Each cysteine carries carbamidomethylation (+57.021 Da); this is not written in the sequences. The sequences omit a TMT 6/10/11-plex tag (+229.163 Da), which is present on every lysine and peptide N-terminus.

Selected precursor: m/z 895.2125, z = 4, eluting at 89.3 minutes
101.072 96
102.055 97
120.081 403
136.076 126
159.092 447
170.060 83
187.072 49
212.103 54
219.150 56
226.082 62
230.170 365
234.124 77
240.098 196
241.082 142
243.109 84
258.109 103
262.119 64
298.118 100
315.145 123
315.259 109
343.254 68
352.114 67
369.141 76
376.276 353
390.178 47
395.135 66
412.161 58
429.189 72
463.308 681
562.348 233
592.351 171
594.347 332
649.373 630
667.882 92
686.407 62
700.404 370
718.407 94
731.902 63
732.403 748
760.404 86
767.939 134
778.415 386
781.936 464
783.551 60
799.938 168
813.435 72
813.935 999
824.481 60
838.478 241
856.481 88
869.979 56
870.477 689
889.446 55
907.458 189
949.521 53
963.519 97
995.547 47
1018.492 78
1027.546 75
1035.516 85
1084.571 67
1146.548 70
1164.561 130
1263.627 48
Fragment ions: 376.276 = y1, 463.308 = y2, 592.351 = y3, 649.373 = y4, 778.415 = y5, 907.458 = y6, 1035.516 = y7, 1164.561 = y8, 1263.627 = y9, 343.254 = b1, 594.347 = b6++, 667.882 = b7++, 732.403 = b8++, 813.935 = b9++, 870.477 = b10++, 963.519 = b11++, 1027.546 = b12++, 1084.571 = b13++, 760.404 = y5-H2O, 889.446 = y6-H2O, 1018.492 = y7-NH3, 1146.548 = y8-H2O, 783.551 = b3-CH4SO, 315.259 = a1, 187.072 = int EG, 234.124 = int NF-CO, 240.098 = int EQ-H2O, 243.109 = int QN, 258.109 = int EQ, 262.119 = int NF, 315.145 = int WQ, 390.178 = int QNF, 429.189 = int WQN, 101.072 = immonium Q, 102.055 = immonium E, 120.081 = immonium F, 136.076 = immonium Y, 159.092 = immonium W, 230.170 = tag ion
Putative IDs:
1. IM[+15.9949]KPQDFEYIWQNFVEQEEGESK [0.99]
Modified residues: oxidation on M2
Calculated monoisotopic mass: 3576.8055 Da
Precursor error: +4.3 ppm
Species: Mus musculus
Neutral mass: 3576.821 Da

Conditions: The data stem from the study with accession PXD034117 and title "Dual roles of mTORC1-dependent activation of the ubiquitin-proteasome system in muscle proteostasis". The sample derives from Mus musculus. Recorded for this sample: material: skeletal muscle. For digestion, trypsin was used. Data were collected on Q Exactive HF.